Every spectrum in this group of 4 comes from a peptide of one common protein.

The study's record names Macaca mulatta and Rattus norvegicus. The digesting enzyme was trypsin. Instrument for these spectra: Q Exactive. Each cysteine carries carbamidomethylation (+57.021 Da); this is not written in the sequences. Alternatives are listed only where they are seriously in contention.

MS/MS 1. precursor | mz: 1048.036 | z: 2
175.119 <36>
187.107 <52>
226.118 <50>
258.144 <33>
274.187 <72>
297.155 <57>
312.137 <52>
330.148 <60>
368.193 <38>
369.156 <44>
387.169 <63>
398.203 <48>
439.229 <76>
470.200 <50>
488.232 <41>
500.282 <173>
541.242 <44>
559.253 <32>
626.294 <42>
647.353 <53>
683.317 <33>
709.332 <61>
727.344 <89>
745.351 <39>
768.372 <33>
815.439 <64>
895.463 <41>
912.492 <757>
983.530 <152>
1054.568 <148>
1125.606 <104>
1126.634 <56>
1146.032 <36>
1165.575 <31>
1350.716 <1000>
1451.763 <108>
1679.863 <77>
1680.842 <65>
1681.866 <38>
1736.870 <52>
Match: SVATGPMTPQAAAPPAFPEVR
Confidence: secure
Identified fragments: y13 (1350.716); y8 (912.492); y4 (500.282); y9 (983.530); y10 (1054.568); y14 (1451.763); y11 (1125.606); b8-18 (727.344); y16 (1679.863); internal PQAAA (439.229); y2 (274.187); y7 (815.439); internal TGPM (387.169); internal PMT (330.148); internal PQA (297.155); y5 (647.353); b2 (187.107); internal PMT-18 (312.137); y17 (1736.870); internal PQ (226.118); b5-18 (398.203); b7-18 (626.294); y8-17 (895.463); b8 (745.351); internal PQAA (368.193); y1 (175.119); b3 (258.144); b13-18 (1165.575)

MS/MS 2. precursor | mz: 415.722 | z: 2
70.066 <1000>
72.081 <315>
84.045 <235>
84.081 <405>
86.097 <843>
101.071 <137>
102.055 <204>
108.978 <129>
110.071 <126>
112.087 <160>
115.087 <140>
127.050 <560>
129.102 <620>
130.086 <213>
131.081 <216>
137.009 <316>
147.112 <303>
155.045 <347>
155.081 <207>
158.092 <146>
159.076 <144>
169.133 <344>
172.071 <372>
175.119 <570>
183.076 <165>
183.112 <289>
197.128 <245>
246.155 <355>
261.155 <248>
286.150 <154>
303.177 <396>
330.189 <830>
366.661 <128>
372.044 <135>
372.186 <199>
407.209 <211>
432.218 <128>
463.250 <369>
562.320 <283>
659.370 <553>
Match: GNPVNTTK
Confidence: secure
Identified fragments: imm P (70.066); y6(2+) (330.189); y1-18 (129.102); y6 (659.370); imm K-17 (84.081); b2 (172.071); y4 (463.250); b2-17 (155.045); imm V (72.081); y1 (147.112); y5 (562.320); y1-17 (130.086); p-17(2+) (407.209)

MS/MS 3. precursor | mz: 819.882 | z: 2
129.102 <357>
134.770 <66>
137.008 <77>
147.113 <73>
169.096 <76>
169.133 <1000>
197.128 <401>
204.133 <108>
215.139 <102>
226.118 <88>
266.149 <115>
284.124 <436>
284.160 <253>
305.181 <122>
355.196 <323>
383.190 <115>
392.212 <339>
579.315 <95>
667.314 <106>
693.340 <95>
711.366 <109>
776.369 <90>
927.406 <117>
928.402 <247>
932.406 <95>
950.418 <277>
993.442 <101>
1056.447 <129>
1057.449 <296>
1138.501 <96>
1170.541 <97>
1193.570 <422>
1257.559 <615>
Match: ADPVSLESM(+15.99)DSVSTGK
Confidence: secure
Identified fragments: b3 (284.124); y1-18 (129.102); y4 (392.212); a4 (355.196); internal PVS (284.160); b9-18 (928.402); y10 (1056.447); y3 (305.181); y9 (927.406); b4 (383.190); internal PVS-18 (266.149); y2 (204.133); y7 (693.340); y1 (147.113)

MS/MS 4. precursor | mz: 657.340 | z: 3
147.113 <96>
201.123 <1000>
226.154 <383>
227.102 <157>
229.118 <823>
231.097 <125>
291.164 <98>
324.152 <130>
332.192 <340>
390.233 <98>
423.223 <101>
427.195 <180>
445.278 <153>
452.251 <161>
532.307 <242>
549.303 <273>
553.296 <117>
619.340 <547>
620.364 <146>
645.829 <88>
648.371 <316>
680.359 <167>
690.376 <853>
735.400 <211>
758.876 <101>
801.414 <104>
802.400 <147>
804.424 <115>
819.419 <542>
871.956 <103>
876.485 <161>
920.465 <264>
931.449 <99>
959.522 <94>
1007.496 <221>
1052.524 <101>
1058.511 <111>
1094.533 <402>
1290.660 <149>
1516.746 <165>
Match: VEPKPEPVSSTEASSLGQK
Confidence: secure
Identified fragments: a2 (201.123); y7 (690.376); b2 (229.118); y6 (619.340); y8 (819.419); y11 (1094.533); internal PK (226.154); y3 (332.192); internal PKPEPV (648.371); internal PKPEP (549.303); y9 (920.465); y5 (532.307); y10 (1007.496); b6 (680.359); y15 (1516.746); internal EPKP (452.251); b8 (876.485); internal EP (227.102); y4 (445.278); y13 (1290.660); y8-17 (802.400); internal PEP (324.152); internal TE (231.097); y8-18 (801.414); y15(2+) (758.876); internal PEPV (423.223); y1 (147.113); y13(2+) (645.829)

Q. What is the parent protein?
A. G protein-regulated inducer of neurite outgrowth 1 (GPRIN1, H9FPJ5, Macaca mulatta).

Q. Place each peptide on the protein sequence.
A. ADPVSLESMDSVSTGK (297-312), GNPVNTTK (613-620), VEPKPEPVSSTEASSLGQK (749-767), SVATGPMTPQAAAPPAFPEVR (875-895).

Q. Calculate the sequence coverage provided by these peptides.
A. 6% of the protein: 64 of 1013 residues.